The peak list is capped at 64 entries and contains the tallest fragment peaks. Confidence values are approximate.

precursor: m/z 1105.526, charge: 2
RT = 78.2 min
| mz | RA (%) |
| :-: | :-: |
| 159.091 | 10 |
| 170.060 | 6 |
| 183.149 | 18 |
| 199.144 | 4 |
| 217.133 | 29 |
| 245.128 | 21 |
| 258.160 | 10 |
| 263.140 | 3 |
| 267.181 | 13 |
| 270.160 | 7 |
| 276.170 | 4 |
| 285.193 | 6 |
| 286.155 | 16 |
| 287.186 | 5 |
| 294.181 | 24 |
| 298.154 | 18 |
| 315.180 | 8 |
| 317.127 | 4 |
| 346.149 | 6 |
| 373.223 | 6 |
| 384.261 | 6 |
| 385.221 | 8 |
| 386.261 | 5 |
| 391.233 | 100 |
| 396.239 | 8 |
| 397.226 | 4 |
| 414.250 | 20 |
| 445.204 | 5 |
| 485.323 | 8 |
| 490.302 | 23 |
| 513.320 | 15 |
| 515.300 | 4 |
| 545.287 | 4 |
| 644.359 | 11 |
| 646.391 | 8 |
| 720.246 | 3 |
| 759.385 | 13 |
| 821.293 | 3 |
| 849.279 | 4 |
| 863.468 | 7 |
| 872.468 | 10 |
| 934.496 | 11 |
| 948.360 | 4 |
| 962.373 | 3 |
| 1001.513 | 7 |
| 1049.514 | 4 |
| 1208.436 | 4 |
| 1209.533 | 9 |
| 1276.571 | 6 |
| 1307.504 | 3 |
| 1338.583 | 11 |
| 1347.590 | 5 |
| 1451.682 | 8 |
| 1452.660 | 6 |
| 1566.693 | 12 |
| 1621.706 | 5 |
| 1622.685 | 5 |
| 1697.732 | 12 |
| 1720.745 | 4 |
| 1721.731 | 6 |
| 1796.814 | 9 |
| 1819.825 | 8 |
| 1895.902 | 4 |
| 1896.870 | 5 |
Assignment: KWVVMDIEC(cam)DAGC(cam)GVVPFK (confidence 0.99)
PTMs: carbamidomethylation on C9 and carbamidomethylation on C13
Elemental formula: C98H152N24O28S3
Matched intensity: 79%
Cleavages seen: 15 of 18
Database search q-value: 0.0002
Precursor neutral mass: 2209.037 Da
Assignments: 159.091 -> immonium W, 199.144 -> int. VV, 217.133 -> int. PF-CO, 245.128 -> int. PF, 258.160 -> int. WV-CO, 276.170 -> y2-H2O, 286.155 -> int. WV, 287.186 -> a2, 294.181 -> y2, 298.154 -> b2-NH3, 315.180 -> b2, 317.127 -> int. C(cam)GV, 373.223 -> y3-H2O, 385.221 -> int. WVV, 386.261 -> a3, 391.233 -> y3, 396.239 -> b3-H2O, 397.226 -> b3-NH3, 414.250 -> b3, 485.323 -> a4, 490.302 -> y4, 513.320 -> b4, 644.359 -> b5, 646.391 -> y6, 759.385 -> b6, 872.468 -> b7, 934.496 -> y9, 1001.513 -> b8, 1049.514 -> y10, 1209.533 -> y11, 1276.571 -> b10, 1338.583 -> y12, 1347.590 -> b11, 1451.682 -> y13, 1566.693 -> y14, 1621.706 -> b14, 1697.732 -> y15, 1720.745 -> b15, 1796.814 -> y16, 1819.825 -> b16

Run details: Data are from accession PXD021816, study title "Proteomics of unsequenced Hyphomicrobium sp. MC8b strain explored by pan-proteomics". The material is from Hyphomicrobium sp. MC8b. Experimental condition: strain: MC8b; material: cells; medium: mineral minimal medium; time: exponential phase; genome: PRJEB40967. Enzymatic digestion was performed using trypsin. The peptides were measured on Q Exactive HF.